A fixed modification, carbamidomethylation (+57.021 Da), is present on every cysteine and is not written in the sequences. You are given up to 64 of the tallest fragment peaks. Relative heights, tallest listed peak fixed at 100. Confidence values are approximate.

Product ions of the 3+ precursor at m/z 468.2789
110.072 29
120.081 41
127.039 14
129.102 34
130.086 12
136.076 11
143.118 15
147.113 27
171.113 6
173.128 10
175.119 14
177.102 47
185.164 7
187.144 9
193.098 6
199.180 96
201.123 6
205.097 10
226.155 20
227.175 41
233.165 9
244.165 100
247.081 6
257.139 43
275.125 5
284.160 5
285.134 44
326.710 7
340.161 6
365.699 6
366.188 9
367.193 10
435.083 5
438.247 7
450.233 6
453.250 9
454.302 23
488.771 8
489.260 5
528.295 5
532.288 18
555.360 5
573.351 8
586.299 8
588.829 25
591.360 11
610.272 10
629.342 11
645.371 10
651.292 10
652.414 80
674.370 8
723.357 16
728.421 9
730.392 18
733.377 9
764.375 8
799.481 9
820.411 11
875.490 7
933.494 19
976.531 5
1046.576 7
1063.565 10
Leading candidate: ILLSTFHHPLPK 0.99
Formula: C68H107N17O15
Theoretical neutral mass: 1401.8133 Da
Precursor mass error: +1.1 ppm
Cleavages seen: 11 of 11
Observed mass: 1401.815 Da
Fragment assignments:
110.072 29 imm. H
120.081 41 imm. F
127.039 14 ?
129.102 34 y(1)-H2O
130.086 12 y(1)-NH3
136.076 11 ?
143.118 15 ?
147.113 27 y(1)
171.113 6 ?
173.128 10 internal-LS-CO
175.119 14 ?
177.102 47 ?
185.164 7 ?
187.144 9 ?
193.098 6 ?
199.180 96 a(2)
201.123 6 internal-LS
205.097 10 ?
226.155 20 y(2)-H2O
227.175 41 b(2)
233.165 9 ?
244.165 100 y(2)
247.081 6 ?
257.139 43 internal-FH-CO
275.125 5 internal-HH
284.160 5 ?
285.134 44 internal-FH
326.710 7 ?
340.161 6 ?
365.699 6 ?
366.188 9 ?
367.193 10 ?
435.083 5 ?
438.247 7 y(7)^2
450.233 6 ?
453.250 9 ?
454.302 23 y(4)
488.771 8 y(8)^2
489.260 5 ?
528.295 5 ?
532.288 18 y(9)^2
555.360 5 ?
573.351 8 ?
586.299 8 ?
588.829 25 y(10)^2
591.360 11 y(5)
610.272 10 ?
629.342 11 ?
645.371 10 y(11)^2
651.292 10 ?
652.414 80 ?
674.370 8 ?
723.357 16 ?
728.421 9 y(6)
730.392 18 ?
733.377 9 ?
764.375 8 ?
799.481 9 ?
820.411 11 ?
875.490 7 y(7)
933.494 19 ?
976.531 5 y(8)
1046.576 7 b(9)
1063.565 10 y(9)

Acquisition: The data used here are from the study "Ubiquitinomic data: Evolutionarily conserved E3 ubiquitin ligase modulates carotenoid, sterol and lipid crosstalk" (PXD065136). The sample originates from Phaffia rhodozyma. Proteolytic enzyme: trypsin. Setup: Q Exactive HF-X, HCD.